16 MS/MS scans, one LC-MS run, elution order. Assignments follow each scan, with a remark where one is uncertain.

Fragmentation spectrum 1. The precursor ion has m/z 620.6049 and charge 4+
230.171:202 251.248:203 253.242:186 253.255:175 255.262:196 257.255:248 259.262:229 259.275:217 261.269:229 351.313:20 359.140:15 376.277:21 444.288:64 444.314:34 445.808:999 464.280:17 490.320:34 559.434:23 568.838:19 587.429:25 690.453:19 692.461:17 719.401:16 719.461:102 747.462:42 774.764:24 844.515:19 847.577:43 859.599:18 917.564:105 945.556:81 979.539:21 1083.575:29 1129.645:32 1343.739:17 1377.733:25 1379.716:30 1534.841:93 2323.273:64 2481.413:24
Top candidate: [TMT6plex]-K[TMT6plex]C[Carbamidomethyl]PTPSVDSSDK[TMT6plex]NK[TMT6plex]
Confidence in the match: very likely
Chemical formula: C95[13C]16H187N23[15N]4O33S; Precursor error: -0.7 ppm; Cleavages seen: 10 of 13; Protein: Ig-like domain-containing protein (MGAL_10B046117, A0A8B6GQH7); Location: 1510-1523; Order not shown by the fragments: V7-D8, S9-D11
Peak annotations: 230.171 whole tag; 917.564 a4; 719.461 a2; 1534.841 y10; 945.556 b4; 847.577 y3; 747.462 b2; 490.320 y2; 1129.645 b6; 587.429 b1; 559.434 a1; 376.277 y1; 568.838 y6^2; 844.515 b3; 1343.739 b8; 464.280 b4-H2O^2; 719.401 y9^2

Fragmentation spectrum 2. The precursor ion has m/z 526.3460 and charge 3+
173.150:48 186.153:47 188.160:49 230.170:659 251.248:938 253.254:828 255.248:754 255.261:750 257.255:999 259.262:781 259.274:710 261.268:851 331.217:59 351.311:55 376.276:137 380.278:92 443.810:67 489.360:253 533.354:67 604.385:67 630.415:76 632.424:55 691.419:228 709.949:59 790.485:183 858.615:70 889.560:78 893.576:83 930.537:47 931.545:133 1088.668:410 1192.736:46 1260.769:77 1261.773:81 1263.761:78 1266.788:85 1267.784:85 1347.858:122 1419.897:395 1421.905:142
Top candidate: [TMT6plex]-TK[TMT6plex]VVSDLK[TMT6plex]
Confidence in the match: very likely
Chemical formula: C63[13C]12H132N13[15N]3O19; Precursor error: -0.4 ppm; Cleavages seen: 7 of 7; Order not shown by the fragments: none
Peak annotations: 230.170 whole tag; 1088.668 b6; 489.360 y2; 691.419 y4; 790.485 y5; 376.276 y1; 889.560 y6; 604.385 y3; 443.810 b4^2; 331.217 b1

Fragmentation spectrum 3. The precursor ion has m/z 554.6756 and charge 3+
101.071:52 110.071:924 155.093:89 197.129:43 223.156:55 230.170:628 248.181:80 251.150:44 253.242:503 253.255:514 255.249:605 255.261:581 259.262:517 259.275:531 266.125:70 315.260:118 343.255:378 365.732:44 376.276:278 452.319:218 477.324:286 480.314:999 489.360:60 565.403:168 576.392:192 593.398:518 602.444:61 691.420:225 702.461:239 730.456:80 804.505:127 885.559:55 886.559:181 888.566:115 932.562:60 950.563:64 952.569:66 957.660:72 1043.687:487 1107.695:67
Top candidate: [TMT6plex]-LHIHQLDVTK[TMT6plex]
Confidence in the match: near certain
Chemical formula: C70[13C]8H130N18[15N]2O19; Precursor error: +1.2 ppm; Cleavages seen: 9 of 9; Order not shown by the fragments: none
Peak annotations: 480.314 b2; 110.071 immonium H; 230.170 whole tag; 593.398 b3; 343.255 b1; 477.324 y2; 376.276 y1; 702.461 a4; 691.420 y4; 452.319 a2; 576.392 y3; 565.403 a3; 804.505 y5; 315.260 a1; 730.456 b4; 266.125 int. HQ; 932.562 y6; 223.156 int. HI-CO; 101.071 immonium Q; 251.150 int. HI; 365.732 b4^2

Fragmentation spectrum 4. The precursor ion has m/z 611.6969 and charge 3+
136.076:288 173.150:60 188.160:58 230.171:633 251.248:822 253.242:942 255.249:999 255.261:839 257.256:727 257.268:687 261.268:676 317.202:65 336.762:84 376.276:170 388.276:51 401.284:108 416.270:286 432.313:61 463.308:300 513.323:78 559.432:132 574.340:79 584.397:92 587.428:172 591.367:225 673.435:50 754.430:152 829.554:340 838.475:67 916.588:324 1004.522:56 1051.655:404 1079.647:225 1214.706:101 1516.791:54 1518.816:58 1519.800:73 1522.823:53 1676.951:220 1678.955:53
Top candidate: [TMT6plex]-K[TMT6plex]LESYYQSK[TMT6plex]
Confidence in the match: near certain
Chemical formula: C76[13C]12H140N15[15N]3O23; Precursor error: +2.0 ppm; Cleavages seen: 7 of 8; Protein: Coiled-coil-helix-coiled-coil-helix domain-containing protein 3, mitochondrial (MGAL_10B029209, A0A8B6HGJ1); Location: 72-80; Order not shown by the fragments: L2-E3
Peak annotations: 230.171 whole tag; 1051.655 a5; 829.554 b3; 916.588 b4; 463.308 y2; 136.076 immonium Y; 1079.647 b5; 591.367 y3; 587.428 b1; 376.276 y1; 754.430 y4; 559.432 a1; 574.340 y3-NH3; 1004.522 y6

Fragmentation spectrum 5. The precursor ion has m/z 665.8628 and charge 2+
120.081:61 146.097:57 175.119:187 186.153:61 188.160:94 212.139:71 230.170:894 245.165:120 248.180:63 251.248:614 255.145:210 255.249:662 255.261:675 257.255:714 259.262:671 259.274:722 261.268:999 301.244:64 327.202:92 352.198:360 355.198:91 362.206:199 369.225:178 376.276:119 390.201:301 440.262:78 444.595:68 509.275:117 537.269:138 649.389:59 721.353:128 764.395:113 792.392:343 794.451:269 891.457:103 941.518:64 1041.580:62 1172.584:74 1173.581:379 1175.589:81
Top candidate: [TMT6plex]-C[Carbamidomethyl]FPSAVAPPR
Confidence in the match: near certain
Chemical formula: C57[13C]4H96N15[15N]O15S; Precursor error: +3.3 ppm; Cleavages seen: 7 of 9; Protein: Solute carrier family 26, member 5 (MGAL_10B073175, A0A8B6BRP8); Location: 428-437; Order not shown by the fragments: P3-S4
Peak annotations: 230.170 whole tag; 352.198 y3-NH3; 792.392 b5; 390.201 b1; 794.451 y8; 255.145 y2-NH3; 362.206 a1; 175.119 y1; 369.225 y3; 537.269 b2; 721.353 b4; 509.275 a2; 764.395 a5; 891.457 b6; 355.198 int. PSAV; 440.262 y4; 941.518 y9; 120.081 immonium F

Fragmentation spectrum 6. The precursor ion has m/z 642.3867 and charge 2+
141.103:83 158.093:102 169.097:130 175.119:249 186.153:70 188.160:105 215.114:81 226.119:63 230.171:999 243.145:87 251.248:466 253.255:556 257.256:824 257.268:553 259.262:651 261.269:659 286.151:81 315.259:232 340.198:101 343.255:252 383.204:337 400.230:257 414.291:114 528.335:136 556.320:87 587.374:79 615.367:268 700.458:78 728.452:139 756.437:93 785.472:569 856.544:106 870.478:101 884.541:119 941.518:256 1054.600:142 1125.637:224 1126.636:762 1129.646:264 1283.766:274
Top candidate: [TMT6plex]-LANSLGVPAGR
Confidence in the match: near certain
Chemical formula: C53[13C]4H99N16[15N]O16; Precursor error: +2.2 ppm; Cleavages seen: 8 of 10; Protein: Protocadherin Fat 4 (MGAL_10B050667, A0A8B6C553); Location: 1455-1465; Order not shown by the fragments: P8-G10
Peak annotations: 230.171 whole tag; 785.472 b6; 383.204 y4-NH3; 1283.766 p; 615.367 b4; 400.230 y4; 941.518 y10; 343.255 b1; 175.119 y1; 315.259 a1; 728.452 b5; 528.335 b3; 884.541 b7; 414.291 b2; 856.544 a7; 158.093 y1-NH3; 870.478 y9; 756.437 y8; 556.320 y6; 215.114 y2-NH3; 286.151 y3-NH3; 587.374 a4; 700.458 a5; 226.119 int. PAG

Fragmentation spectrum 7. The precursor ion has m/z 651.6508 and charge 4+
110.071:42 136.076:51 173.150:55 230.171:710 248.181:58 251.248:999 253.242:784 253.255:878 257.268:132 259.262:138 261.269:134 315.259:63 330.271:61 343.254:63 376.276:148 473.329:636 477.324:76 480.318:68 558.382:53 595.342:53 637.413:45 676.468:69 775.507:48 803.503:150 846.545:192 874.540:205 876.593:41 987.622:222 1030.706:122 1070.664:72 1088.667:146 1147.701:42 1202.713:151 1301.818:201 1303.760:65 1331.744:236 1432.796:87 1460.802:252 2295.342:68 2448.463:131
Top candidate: [TMT6plex]-K[TMT6plex]ESALTNEEISLK[TMT6plex]PK[TMT6plex]
Confidence in the match: near certain
Chemical formula: C105[13C]16H207N23[15N]4O34; Precursor error: +0.9 ppm; Cleavages seen: 9 of 14; Protein: Methyltransferase FkbM domain-containing protein (MGAL_10B066362, A0A8B6EL03); Location: 25-39; Order not shown by the fragments: K1-S3, S11-K13
Peak annotations: 230.171 whole tag; 473.329 y2; 1460.802 b9; 987.622 b5; 874.540 b4; 846.545 a4; 1202.713 b7; 803.503 b3; 376.276 y1; 1088.667 b6; 1030.706 y5; 1432.796 a9; 1070.664 b6-H2O; 558.382 int. SLK[TMT6plex]; 775.507 a3

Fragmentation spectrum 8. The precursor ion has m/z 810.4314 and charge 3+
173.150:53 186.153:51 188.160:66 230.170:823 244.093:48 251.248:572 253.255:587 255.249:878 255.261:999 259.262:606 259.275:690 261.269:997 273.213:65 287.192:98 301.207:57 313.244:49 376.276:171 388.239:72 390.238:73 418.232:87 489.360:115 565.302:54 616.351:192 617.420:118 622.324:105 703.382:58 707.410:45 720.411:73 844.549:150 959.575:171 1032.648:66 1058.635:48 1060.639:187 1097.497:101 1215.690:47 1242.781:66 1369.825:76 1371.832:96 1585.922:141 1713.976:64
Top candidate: [TMT6plex]-GMFGLC[Carbamidomethyl]SDQNK[TMT6plex]K[TMT6plex]DEL
Confidence in the match: very likely
Chemical formula: C96[13C]12H176N23[15N]3O32S2; Precursor error: +1.0 ppm; Cleavages seen: 5 of 14; Protein: Uncharacterized protein (MGAL_10B067731, A0A8B6GYE9); Location: 55-69; Order not shown by the fragments: L5-D8, Q9-L15
Peak annotations: 230.170 whole tag; 622.324 b4; 1097.497 b8; 287.192 b1; 418.232 b2; 390.238 a2; 565.302 b3

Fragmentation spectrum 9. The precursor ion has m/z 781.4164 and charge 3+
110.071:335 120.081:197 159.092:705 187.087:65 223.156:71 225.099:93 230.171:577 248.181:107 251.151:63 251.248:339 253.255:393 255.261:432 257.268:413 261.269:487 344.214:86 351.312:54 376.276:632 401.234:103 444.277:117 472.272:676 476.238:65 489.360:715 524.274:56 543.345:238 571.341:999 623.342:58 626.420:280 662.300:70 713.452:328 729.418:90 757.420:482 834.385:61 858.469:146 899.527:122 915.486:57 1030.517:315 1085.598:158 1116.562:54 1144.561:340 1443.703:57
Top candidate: [TMT6plex]-NGAVWTGDNIGEWSHLK[TMT6plex]
Confidence in the match: near certain
Chemical formula: C100[13C]8H162N26[15N]2O30; Precursor error: +2.3 ppm; Cleavages seen: 15 of 16; Protein: Neutral alpha-glucosidase AB (MGAL_10B088361, A0A8B6E2Z9); Location: 606-622; Order not shown by the fragments: G11-E12
Peak annotations: 571.341 b4; 489.360 y2; 159.092 immonium W; 472.272 b3; 376.276 y1; 230.171 whole tag; 757.420 b5; 1144.561 b9; 110.071 immonium H; 713.452 y4; 1030.517 b8; 626.420 y3; 543.345 a4; 1085.598 y7; 858.469 b6; 899.527 y5; 444.277 a3; 401.234 b2; 225.099 int. SH; 344.214 b1; 223.156 int. HL-CO; 251.151 int. HL; 915.486 b7; 1443.703 b12; 1116.562 a9

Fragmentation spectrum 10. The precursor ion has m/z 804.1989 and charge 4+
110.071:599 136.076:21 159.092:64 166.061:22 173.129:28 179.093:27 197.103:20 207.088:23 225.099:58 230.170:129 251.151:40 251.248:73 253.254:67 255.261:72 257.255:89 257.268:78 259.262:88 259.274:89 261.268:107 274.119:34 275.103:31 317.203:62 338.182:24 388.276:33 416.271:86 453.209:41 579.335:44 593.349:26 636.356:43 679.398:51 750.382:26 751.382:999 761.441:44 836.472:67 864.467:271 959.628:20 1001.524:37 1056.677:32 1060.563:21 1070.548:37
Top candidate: [TMT6plex]-IYSPAIESFNQMALHEPPPEK[TMT6plex]K[TMT6plex]
Confidence in the match: toss-up
Peak annotations: 110.071 immonium H; 230.170 whole tag; 761.441 b5; 1070.548 b17-H2O^2; 1056.677 y5; 593.349 b3; 136.076 immonium Y; 959.628 y4

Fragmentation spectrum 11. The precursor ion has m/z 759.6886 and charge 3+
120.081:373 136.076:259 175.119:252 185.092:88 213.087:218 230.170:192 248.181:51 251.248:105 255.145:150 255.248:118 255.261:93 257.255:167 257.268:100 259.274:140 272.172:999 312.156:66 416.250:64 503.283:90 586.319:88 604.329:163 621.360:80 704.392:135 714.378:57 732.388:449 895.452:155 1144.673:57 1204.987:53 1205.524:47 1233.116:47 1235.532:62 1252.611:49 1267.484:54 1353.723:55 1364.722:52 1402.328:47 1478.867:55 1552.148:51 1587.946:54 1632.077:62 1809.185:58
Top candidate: [TMT6plex]-WSTQYFPDVFEC[Carbamidomethyl]TDPR
Confidence in the match: near certain
Chemical formula: C101[13C]4H146N23[15N]O31S; Precursor error: +1.3 ppm; Cleavages seen: 8 of 15; Order not shown by the fragments: P7-D14
Peak annotations: 272.172 y2; 732.388 b4; 120.081 immonium F; 136.076 immonium Y; 175.119 y1; 213.087 int. PD; 230.170 whole tag; 604.329 b3; 895.452 b5; 255.145 y2-NH3; 704.392 a4; 503.283 b2; 586.319 b3-H2O; 185.092 int. PD-CO; 312.156 int. PDV; 416.250 b1; 1235.532 y10; 714.378 b4-H2O

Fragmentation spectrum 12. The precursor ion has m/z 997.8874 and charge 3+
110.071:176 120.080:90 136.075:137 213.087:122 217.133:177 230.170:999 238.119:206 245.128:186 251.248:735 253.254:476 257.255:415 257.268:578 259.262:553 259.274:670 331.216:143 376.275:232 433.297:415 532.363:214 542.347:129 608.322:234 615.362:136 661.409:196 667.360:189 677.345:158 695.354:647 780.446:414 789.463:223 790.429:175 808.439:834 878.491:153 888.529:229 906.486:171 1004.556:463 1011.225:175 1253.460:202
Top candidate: [TMT6plex]-YQSSIPVPFTPGTEVTGIVQEVGK[TMT6plex]
Confidence in the match: very likely
Chemical formula: C131[13C]8H221N29[15N]2O41; Precursor error: +1.1 ppm; Cleavages seen: 10 of 23; Protein: NADPH2:quinone reductase (MGAL_10B038593, A0A8B6F1K9); Location: 70-93; Order not shown by the fragments: Y1-S3, P6-V7, P8-I18
Peak annotations: 230.170 whole tag; 808.439 b5; 695.354 b4; 1004.556 b7; 433.297 y2; 780.446 a5; 608.322 b3; 376.275 y1; 888.529 y6; 789.463 y5; 532.363 y3; 661.409 y4; 667.360 a4; 790.429 b5-H2O; 677.345 b4-H2O; 136.075 immonium Y; 120.080 immonium F

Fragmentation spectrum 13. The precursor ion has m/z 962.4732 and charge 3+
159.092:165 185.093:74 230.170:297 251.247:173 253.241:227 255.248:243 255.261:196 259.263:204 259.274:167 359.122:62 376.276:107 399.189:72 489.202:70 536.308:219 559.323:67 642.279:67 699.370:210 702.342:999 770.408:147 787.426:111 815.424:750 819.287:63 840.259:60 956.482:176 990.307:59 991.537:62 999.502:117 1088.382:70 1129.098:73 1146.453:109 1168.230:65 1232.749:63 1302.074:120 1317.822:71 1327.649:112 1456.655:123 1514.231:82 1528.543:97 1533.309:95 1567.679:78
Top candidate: [TMT6plex]-GNWDLPSVDNEC[Carbamidomethyl]LTVWAYC[Carbamidomethyl]K[TMT6plex]
Confidence in the match: very likely
Chemical formula: C123[13C]8H195N29[15N]2O38S2; Precursor error: +1.7 ppm; Cleavages seen: 9 of 19; Protein: Metaxin (MGAL_10B080881, A0A8B6C5T7); Location: 13-32; Order not shown by the fragments: G1-D4, P6-S7, V8-N10, E11-V15
Peak annotations: 702.342 b4; 815.424 b5; 230.170 whole tag; 536.308 y2; 699.370 y3; 956.482 y5; 159.092 immonium W; 770.408 y4; 999.502 b7; 1327.649 b10; 787.426 a5; 376.276 y1; 185.093 int. PS; 399.189 int. PSVD; 559.323 a3; 359.122 int. DNE

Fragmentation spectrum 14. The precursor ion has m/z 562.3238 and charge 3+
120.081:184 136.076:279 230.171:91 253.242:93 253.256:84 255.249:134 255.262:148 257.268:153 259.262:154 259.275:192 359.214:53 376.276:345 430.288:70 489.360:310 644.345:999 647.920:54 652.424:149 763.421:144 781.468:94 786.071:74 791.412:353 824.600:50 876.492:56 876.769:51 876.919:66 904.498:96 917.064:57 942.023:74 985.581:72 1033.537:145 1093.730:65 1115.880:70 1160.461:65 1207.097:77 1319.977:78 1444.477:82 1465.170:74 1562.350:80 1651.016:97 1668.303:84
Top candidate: [TMT6plex]-EVADFLEYLK[TMT6plex]
Confidence in the match: near certain
Chemical formula: C74[13C]8H127N13[15N]2O22; Precursor error: +0.4 ppm; Cleavages seen: 7 of 9; Protein: Protein disulfide-isomerase (MGAL_10B041861, A0A8B6G1S8); Location: 458-467; Order not shown by the fragments: V2-D4
Peak annotations: 644.345 b4; 791.412 b5; 376.276 y1; 489.360 y2; 136.076 immonium Y; 120.081 immonium F; 652.424 y3; 1033.537 b7; 763.421 a5; 904.498 b6; 781.468 y4; 230.171 whole tag; 430.288 a2; 359.214 b1

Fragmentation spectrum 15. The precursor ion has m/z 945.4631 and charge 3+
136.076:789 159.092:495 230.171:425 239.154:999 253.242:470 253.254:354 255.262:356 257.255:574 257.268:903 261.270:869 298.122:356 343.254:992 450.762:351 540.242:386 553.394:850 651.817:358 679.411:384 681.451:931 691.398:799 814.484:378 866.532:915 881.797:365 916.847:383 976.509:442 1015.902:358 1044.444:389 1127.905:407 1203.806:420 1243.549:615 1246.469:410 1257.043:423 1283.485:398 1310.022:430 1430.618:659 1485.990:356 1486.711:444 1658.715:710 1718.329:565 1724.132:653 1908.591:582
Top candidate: [TMT6plex]-IPLQANFYPMPSMAFIEDDSYR
Confidence in the match: very likely
Chemical formula: C127[13C]4H193N28[15N]O37S2; Precursor error: +0.6 ppm; Cleavages seen: 7 of 21; Order not shown by the fragments: P2-L3, A5-N6, F7-Y8, P9-M10, P11-D18, D19-R22
Peak annotations: 343.254 b1; 681.451 b4; 866.532 b6; 553.394 b3; 136.076 immonium Y; 1658.715 y14; 1430.618 y12; 230.171 whole tag; 540.242 y4

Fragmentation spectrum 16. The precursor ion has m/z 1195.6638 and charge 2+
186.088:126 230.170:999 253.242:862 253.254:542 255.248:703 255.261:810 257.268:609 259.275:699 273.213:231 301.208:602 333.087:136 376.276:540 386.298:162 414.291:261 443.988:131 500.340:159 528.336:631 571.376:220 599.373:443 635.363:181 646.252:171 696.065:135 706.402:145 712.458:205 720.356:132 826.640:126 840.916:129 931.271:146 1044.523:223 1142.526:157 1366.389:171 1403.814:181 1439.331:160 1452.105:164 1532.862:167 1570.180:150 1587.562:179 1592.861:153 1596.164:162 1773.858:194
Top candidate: [TMT6plex]-ALNALC[Carbamidomethyl]DGLMTEVGQVLK[TMT6plex]
Confidence in the match: very likely
Chemical formula: C98[13C]8H182N24[15N]2O31S2; Precursor error: +0.7 ppm; Cleavages seen: 7 of 17; Protein: Enoyl-CoA hydratase (MGAL_10B090285, A0A8B6H4R2); Location: 63-80; Order not shown by the fragments: C6-D7, G8-L17
Peak annotations: 230.170 whole tag; 528.336 b3; 301.208 b1; 376.276 y1; 599.373 b4; 414.291 b2; 273.213 a1; 571.376 a4; 712.458 b5; 1403.814 y11; 386.298 a2; 500.340 a3; 333.087 int. C[Carbamidomethyl]DG

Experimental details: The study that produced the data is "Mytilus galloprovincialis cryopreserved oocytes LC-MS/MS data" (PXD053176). Taxonomy: Mytilus galloprovincialis. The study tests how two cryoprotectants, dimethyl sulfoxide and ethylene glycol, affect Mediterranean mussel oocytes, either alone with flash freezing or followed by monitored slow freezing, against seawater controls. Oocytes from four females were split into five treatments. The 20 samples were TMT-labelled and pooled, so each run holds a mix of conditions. Recorded for this sample: material: oocytes; multiplexed conditions: seawater control, DMSO 1.5 M, ethylene glycol 1.5 M, each cryoprotectant with flash freezing or monitored slow freezing; fraction: 6. The digesting enzyme was trypsin. The spectra were recorded on LTQ Orbitrap Elite.